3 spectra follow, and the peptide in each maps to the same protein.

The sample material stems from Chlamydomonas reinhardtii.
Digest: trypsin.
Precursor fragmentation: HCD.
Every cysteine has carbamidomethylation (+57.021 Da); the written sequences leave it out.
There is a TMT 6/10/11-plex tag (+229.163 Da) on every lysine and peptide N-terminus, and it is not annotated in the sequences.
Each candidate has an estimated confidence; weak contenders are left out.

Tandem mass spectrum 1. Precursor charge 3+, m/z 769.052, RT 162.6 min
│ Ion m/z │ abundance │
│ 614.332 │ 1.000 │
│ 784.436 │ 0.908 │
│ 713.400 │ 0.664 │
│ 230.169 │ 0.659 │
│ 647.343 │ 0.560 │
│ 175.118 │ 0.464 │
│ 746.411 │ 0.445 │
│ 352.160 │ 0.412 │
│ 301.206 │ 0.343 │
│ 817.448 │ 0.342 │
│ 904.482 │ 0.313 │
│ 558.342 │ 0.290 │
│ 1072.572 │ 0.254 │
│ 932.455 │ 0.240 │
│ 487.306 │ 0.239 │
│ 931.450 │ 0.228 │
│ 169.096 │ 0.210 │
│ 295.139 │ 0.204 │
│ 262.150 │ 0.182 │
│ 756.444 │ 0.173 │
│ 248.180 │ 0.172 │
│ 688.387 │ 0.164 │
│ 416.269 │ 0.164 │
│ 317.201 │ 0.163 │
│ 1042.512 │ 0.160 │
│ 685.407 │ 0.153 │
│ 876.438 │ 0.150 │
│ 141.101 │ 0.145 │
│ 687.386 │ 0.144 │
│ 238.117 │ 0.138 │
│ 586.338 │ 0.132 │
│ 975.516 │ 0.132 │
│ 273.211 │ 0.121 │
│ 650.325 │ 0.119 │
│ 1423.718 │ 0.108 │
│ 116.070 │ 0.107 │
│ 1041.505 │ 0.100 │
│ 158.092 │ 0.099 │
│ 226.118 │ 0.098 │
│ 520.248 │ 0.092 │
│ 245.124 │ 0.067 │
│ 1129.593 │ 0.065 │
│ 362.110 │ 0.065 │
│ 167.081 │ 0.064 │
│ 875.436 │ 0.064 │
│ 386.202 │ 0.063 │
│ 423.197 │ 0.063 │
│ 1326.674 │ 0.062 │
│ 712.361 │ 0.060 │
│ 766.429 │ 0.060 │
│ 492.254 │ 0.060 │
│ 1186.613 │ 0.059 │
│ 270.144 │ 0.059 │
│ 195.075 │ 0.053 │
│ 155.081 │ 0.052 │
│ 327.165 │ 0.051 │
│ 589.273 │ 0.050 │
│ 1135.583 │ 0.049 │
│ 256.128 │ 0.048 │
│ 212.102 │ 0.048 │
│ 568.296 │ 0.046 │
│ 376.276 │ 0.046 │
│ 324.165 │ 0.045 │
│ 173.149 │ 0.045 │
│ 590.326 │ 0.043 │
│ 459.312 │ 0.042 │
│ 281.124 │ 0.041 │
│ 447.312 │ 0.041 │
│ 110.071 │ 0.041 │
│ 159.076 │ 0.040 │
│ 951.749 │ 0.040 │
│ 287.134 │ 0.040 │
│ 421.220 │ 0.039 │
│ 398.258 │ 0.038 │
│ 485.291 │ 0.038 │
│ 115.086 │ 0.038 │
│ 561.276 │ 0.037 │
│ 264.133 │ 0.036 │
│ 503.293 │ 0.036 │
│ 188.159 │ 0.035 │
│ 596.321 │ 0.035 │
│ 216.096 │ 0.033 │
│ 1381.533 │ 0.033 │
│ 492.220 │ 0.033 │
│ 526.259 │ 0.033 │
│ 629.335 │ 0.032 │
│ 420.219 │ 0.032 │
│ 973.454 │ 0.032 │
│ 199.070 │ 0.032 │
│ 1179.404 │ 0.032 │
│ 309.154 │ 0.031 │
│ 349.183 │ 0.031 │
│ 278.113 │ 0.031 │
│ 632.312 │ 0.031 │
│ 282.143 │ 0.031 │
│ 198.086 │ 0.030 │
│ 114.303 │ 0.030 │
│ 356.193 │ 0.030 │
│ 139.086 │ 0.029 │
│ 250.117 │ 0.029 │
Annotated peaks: 175.12 [y1 +R]; 262.15 [y2 +S]; 503.29 [y5 +AAV]; 590.33 [y6 +S]; 647.34 [y7 +G]; 746.41 [y8 +V]; 817.45 [y9 +A]; 904.48 [y10 +S]; 975.52 [y11 +A]; 1072.57 [y12 +P]; 1129.59 [y13 +G]; 1186.61 [y14 +G]; 301.21 [b1 +A]; 398.26 [b2 +P]; 485.29 [b3 +S]; 614.33 [b4 +E]; 713.40 [b5 +V]; 784.44 [b6 +A]; 158.09 [y1-NH3]; 245.12 [y2-NH3]; 629.34 [y7-H2O]; 1326.67 [y16-H3PO4]; 1423.72 [y17-H3PO4]; 712.36 [y17-H3PO4 2+]; 596.32 [b4-H2O]; 766.43 [b6-H2O]; 1135.58 [b11-H3PO4]; 273.21 [a1]; 586.34 [a4]; 685.41 [a5]; 756.44 [a6]; 141.10 [int AP-CO]; 155.08 [int GP]; 159.08 [int AS]; 169.10 [int AP]; 198.09 [int GSA-H2O]; 212.10 [int GGP]; 216.10 [int GSA]; 226.12 [int GPA]; 238.12 [int PAS-H2O]; 256.13 [int PAS]; 287.13 [int GSAA]; 327.17 [int PASA]; 230.17 [tag ion]
Potential peptides: {"APSEVAPAS(ph)GGPASAVGSAAVSR": 0.99}

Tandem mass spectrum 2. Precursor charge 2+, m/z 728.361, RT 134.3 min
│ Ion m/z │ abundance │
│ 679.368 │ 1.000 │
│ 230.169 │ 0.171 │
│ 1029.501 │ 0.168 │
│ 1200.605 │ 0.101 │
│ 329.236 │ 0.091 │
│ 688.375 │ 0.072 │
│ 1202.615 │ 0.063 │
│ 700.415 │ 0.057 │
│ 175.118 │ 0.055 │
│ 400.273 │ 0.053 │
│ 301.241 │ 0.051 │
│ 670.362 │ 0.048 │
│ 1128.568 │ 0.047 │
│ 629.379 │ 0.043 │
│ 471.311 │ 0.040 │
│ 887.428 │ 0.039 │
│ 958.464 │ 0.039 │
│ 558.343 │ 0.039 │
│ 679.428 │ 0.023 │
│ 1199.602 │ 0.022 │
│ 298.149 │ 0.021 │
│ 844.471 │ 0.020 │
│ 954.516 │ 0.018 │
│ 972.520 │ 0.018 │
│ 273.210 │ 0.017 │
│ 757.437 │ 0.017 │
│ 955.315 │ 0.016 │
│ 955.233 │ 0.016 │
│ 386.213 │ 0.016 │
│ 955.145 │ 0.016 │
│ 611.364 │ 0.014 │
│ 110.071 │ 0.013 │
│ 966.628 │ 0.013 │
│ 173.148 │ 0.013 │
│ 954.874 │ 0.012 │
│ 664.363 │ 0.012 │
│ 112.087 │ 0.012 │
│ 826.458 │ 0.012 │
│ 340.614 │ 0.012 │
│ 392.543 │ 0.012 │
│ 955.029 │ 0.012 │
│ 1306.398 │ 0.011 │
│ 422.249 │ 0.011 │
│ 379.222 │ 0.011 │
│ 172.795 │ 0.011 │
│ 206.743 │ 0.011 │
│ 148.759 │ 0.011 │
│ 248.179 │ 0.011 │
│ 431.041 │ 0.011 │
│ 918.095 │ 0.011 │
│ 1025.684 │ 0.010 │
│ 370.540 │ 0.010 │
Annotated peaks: 175.12 [y1 +R]; 329.24 [b1 +V]; 400.27 [b2 +A]; 471.31 [b3 +A]; 558.34 [b4 +S]; 629.38 [b5 +A]; 700.42 [b6 +A]; 757.44 [b7 +G]; 844.47 [b8 +S]; 972.52 [b9 +Q]; 386.21 [y4-H3PO4]; 887.43 [y10-H3PO4]; 958.46 [y11-H3PO4]; 1029.50 [y12-H3PO4]; 611.36 [b5-H2O]; 826.46 [b8-H2O]; 954.52 [b9-H2O]; 301.24 [a1]; 679.37 [precursor-H3PO4 2+]; 112.09 [immonium R-NH3]; 230.17 [tag ion]
Potential peptides: {"VAASAAGSQAAS(ph)R": 0.98}

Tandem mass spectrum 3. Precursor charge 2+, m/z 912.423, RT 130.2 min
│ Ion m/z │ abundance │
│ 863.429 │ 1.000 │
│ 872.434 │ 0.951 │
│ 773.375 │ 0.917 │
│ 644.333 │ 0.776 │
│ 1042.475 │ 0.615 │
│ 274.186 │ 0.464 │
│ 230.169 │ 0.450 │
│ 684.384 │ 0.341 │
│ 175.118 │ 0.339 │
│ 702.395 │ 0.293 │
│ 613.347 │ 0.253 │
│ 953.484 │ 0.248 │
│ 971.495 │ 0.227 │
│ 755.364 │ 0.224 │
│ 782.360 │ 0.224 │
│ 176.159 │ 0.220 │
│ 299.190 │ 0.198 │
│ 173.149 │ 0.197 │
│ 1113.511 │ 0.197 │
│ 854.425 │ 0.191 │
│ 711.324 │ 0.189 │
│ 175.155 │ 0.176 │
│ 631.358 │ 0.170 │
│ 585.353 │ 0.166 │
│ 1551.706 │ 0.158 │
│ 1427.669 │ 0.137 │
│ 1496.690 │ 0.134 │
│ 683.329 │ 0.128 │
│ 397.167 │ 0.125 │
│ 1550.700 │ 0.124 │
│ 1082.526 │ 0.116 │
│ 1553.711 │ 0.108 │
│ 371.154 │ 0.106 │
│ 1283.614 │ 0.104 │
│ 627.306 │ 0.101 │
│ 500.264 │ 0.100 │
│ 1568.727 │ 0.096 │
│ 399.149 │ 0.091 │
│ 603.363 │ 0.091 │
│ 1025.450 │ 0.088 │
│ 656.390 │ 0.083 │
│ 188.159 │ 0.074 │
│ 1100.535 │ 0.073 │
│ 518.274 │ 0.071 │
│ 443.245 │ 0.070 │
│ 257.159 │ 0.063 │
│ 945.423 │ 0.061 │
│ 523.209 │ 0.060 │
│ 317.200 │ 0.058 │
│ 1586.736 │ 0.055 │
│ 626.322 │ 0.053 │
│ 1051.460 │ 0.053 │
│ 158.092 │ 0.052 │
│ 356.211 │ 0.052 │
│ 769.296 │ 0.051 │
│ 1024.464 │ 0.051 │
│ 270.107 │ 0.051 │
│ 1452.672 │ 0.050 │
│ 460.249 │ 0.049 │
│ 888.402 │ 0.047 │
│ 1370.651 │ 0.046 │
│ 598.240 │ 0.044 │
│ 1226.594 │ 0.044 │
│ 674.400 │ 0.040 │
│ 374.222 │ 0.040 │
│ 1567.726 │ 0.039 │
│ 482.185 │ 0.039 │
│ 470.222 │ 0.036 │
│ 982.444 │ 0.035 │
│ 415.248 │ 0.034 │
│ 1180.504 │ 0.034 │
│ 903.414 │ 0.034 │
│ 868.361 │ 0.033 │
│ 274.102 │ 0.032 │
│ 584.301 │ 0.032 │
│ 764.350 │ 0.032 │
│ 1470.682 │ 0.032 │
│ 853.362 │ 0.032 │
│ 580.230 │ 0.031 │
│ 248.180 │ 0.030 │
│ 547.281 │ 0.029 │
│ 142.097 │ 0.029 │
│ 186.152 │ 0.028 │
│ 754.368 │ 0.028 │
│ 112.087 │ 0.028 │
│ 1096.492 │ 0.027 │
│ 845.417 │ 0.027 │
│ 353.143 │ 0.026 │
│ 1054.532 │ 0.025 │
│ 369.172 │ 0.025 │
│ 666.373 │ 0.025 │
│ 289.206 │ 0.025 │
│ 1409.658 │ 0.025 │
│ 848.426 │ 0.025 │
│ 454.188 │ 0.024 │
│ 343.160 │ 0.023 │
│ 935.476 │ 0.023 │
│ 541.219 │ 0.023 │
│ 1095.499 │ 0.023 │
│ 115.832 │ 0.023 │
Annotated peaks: 175.12 [y1 +R]; 274.19 [y2 +V]; 460.25 [y4 +GE]; 547.28 [y5 +S]; 644.33 [y6 +P]; 773.38 [y7 +E]; 888.40 [y8 +D]; 945.42 [y9 +G]; 1042.48 [y10 +P]; 1113.51 [y11 +A]; 1226.59 [y12 +L]; 1283.61 [y13 +G]; 1370.65 [y14 +S]; 1427.67 [y15 +G]; 397.17 [b1 +S(ph)]; 454.19 [b2 +G]; 541.22 [b3 +S]; 598.24 [b4 +G]; 711.32 [b5 +L]; 782.36 [b6 +A]; 1051.46 [b9 +PGD]; 1180.50 [b10 +E]; 158.09 [y1-NH3]; 257.16 [y2-NH3]; 626.32 [y6-H2O]; 627.31 [y6-NH3]; 755.36 [y7-H2O]; 1024.46 [y10-H2O]; 1025.45 [y10-NH3]; 1095.50 [y11-H2O]; 1096.49 [y11-NH3]; 1409.66 [y15-H2O]; 356.21 [b2-H3PO4]; 443.25 [b3-H3PO4]; 523.21 [b3-H2O]; 500.26 [b4-H3PO4]; 580.23 [b4-H2O]; 613.35 [b5-H3PO4]; 684.38 [b6-H3PO4]; 764.35 [b6-H2O]; 953.48 [b9-H3PO4]; 1082.53 [b10-H3PO4]; 1452.67 [b14-H3PO4]; 369.17 [a1]; 683.33 [a5]; 754.37 [a6]; 863.43 [precursor-H3PO4 2+]; 903.41 [precursor-H2O 2+]; 270.11 [int PGD]; 274.10 [int SGE]; 371.15 [int EPSG]; 399.15 [int PGDE]; 470.22 [int PSGEV]; 112.09 [immonium R-NH3]; 230.17 [tag ion]
Potential peptides: {"S(ph)GSGLAPGDEPSGEVR": 0.99}

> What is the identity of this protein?
Uncharacterized protein (CHLRE_01g019900v5, A0A2K3E5Z8).

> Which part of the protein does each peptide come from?
SGSGLAPGDEPSGEVR (272-287), VAASAAGSQAASR (288-300), APSEVAPASGGPASAVGSAAVSR (306-328).

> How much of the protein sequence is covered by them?
That is 52 of 799 residues, so 7%.